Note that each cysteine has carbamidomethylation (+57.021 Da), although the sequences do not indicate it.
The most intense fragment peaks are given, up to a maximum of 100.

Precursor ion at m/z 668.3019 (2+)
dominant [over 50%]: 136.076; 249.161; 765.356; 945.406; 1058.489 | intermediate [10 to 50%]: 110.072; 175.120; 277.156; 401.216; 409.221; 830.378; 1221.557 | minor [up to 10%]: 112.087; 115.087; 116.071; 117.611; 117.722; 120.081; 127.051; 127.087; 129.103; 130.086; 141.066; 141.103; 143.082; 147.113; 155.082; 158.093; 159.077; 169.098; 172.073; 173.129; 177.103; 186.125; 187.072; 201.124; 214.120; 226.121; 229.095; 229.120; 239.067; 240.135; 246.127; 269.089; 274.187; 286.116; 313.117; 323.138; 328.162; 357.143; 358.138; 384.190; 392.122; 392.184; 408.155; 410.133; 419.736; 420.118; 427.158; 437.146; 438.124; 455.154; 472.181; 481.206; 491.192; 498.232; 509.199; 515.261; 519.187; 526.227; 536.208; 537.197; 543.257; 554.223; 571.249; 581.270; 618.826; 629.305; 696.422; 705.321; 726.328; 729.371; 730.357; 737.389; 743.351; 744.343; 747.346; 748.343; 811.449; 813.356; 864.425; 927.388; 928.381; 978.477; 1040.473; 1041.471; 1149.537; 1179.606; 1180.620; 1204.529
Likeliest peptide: GEGNNVPSGDFSR (prob. 0.99)
Error: +3.1 ppm; Neutral mass: 1334.589 Da; Order not fixed by the main ion series: G1-E2, G3-N4, P7-S8, G9-D10, F11-S12
Fragment annotation: imm. R-NH3 (112.087), imm. F (120.081), y1-NH3 (158.093), a2 (159.077), y1 (175.120), b2 (187.072), int. GNN (286.116), int. NNV (328.162), int. PSGD (357.143), b4 (358.138), y3 (409.221), b5-NH3 (455.154), b5 (472.181), a6 (543.257), b6-NH3 (554.223), b6 (571.249), y5 (581.270), y7-H2O (747.346), y7 (765.356), y8 (864.425), b10 (927.388), y9 (978.477), y11 (1149.537)

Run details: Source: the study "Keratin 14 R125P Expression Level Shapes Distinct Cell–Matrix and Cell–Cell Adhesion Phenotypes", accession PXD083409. The sample is from Homo sapiens. Sample conditions: material: integrin adhesion complexes from keratinocytes; time: 72 h culture; extract: DTBP-crosslinked integrin adhesion complex isolation, in-gel trypsin digestion. Protein cleavage by trypsin. MS instrument: Q Exactive HF.